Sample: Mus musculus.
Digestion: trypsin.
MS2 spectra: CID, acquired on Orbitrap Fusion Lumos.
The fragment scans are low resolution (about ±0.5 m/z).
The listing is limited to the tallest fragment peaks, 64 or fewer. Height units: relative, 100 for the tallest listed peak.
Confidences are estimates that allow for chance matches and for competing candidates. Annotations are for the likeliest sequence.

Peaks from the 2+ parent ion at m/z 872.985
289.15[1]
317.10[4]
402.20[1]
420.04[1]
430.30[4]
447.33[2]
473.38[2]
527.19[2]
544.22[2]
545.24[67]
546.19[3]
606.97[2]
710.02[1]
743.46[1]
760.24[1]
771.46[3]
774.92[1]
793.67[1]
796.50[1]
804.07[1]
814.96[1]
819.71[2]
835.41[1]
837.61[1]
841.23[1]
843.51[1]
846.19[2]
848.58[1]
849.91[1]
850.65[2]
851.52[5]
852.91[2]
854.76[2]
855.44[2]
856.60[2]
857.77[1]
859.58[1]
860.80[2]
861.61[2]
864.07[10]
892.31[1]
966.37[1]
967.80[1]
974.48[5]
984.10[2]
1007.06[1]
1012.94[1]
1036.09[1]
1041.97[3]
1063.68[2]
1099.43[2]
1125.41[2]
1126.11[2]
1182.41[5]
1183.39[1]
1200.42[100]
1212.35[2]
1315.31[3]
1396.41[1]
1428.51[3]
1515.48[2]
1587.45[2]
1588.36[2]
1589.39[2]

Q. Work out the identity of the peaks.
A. 317.10 is b1 | 430.30 is b2 | 527.19 is b3-H2O | 545.24 is b3 | 546.19 is b3 isotope | 771.46 is b5 | 861.61 is y8 | 864.07 is precursor-H2O^2+ | 974.48 is y9 | 1099.43 is b8 | 1182.41 is y11-H2O | 1183.39 is y11-H2O isotope | 1200.42 is y11 | 1212.35 is b9 | 1428.51 is y13

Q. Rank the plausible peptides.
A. [TMT6plex]-SLDPELTNILASSR - confident

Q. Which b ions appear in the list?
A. b1, b2, b3, b5, b8 and b9.

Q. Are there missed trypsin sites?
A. None present.